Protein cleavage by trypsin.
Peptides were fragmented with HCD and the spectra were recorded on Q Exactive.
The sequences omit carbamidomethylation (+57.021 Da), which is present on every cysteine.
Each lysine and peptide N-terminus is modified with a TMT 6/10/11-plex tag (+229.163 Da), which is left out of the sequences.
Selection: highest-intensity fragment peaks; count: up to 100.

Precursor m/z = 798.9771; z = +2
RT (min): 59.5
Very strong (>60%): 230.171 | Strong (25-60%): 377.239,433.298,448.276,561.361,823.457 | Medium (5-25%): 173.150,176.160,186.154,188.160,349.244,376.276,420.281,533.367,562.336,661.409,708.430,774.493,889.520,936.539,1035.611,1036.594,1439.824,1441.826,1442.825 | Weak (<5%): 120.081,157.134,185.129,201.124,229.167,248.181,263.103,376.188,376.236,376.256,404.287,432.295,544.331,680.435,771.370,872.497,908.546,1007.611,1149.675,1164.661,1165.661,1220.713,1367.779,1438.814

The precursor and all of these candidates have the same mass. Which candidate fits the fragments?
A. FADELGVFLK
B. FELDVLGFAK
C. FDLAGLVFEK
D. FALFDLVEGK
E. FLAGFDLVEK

D, peptide FALFDLVEGK.

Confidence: 0.99
Ions assigned: 230.171 -> cleaved tag; 448.276 -> b2; 377.239 -> b1; 433.298 -> y2; 823.457 -> b5; 561.361 -> b3; 562.336 -> y3; 349.244 -> a1; 774.493 -> y5; 420.281 -> a2; 376.276 -> y1; 661.409 -> y4; 936.539 -> b6; 1036.594 -> y7; 708.430 -> b4; 533.367 -> a3; 889.520 -> y6; 1035.611 -> b7; 544.331 -> y3-18; 376.188 -> int LFD; 1220.713 -> y9; 120.081 -> imm(F); 1149.675 -> y8; 1165.661 -> b8 iso1; 680.435 -> a4; 1164.661 -> b8; 157.134 -> int AL-28; 908.546 -> a6; 185.129 -> int AL; 263.103 -> int FD; 872.497 -> y6-17; 1007.611 -> a7